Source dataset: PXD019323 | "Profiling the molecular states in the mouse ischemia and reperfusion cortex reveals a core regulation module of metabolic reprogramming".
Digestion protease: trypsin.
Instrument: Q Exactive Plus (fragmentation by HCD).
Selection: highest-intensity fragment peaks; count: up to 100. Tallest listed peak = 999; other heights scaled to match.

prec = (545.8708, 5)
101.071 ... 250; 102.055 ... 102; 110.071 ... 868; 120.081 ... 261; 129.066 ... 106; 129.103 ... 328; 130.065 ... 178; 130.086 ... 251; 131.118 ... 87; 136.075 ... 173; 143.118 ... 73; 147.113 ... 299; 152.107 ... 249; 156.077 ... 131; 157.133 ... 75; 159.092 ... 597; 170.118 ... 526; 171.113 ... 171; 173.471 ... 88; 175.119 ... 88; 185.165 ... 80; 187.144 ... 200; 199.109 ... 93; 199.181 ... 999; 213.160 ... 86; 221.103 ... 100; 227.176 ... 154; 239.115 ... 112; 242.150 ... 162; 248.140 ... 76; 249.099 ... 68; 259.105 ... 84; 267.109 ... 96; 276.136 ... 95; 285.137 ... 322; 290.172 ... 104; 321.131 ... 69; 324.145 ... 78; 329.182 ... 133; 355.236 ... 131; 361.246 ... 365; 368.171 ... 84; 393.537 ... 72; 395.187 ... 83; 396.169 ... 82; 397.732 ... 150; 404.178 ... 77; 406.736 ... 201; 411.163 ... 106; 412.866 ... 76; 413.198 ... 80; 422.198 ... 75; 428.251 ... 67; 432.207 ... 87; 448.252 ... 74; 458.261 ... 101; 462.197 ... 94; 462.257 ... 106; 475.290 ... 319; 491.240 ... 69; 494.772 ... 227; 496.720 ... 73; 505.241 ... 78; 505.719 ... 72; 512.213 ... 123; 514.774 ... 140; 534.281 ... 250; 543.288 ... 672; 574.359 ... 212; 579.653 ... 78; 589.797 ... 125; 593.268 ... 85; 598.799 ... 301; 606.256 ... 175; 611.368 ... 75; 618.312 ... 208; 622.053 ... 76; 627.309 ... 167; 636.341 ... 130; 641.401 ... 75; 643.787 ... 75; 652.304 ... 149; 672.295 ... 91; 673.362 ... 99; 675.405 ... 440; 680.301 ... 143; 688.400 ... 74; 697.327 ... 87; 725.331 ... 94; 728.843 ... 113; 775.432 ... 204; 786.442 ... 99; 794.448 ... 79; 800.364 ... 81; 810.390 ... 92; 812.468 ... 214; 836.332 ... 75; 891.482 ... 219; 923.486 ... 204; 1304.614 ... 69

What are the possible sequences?
LIQFHFHWGSSDGQGSEHTVNK(+86.04)K (fairly confident)

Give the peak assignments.
imm(Q) 101.071
imm(E) 102.055
imm(H) 110.071
imm(F) 120.081
y1-H2O 129.103
y1-NH3 130.086
y1 147.113
imm(W) 159.092
a2 199.181
internal HT-H2O 221.103
b2 227.176
internal HT 239.115
internal IQ 242.150
internal QF-CO 248.140
internal EH-H2O 249.099
internal EH 267.109
internal QF 276.136
internal FH 285.137
internal HW 324.145
internal NK(+86.04) 329.182
b3 355.236
y2 361.246
y6-H2O^2+ 397.732
y6^2+ 406.736
internal GSEH 411.163
internal QFH 413.198
internal HFH 422.198
internal VNK(+86.04) 428.251
internal FHF 432.207
y3-NH3 458.261
b7^2+ 462.257
y3 475.290
y8^2+ 514.774
y9-H2O^2+ 534.281
y9^2+ 543.288
y4 574.359
y10-NH3^2+ 598.799
b10-H2O^2+ 618.312
b10^2+ 627.309
y5 675.405
b6 786.442
y6-H2O 794.448
y15-NH3^2+ 800.364
y6 812.468
b7 923.486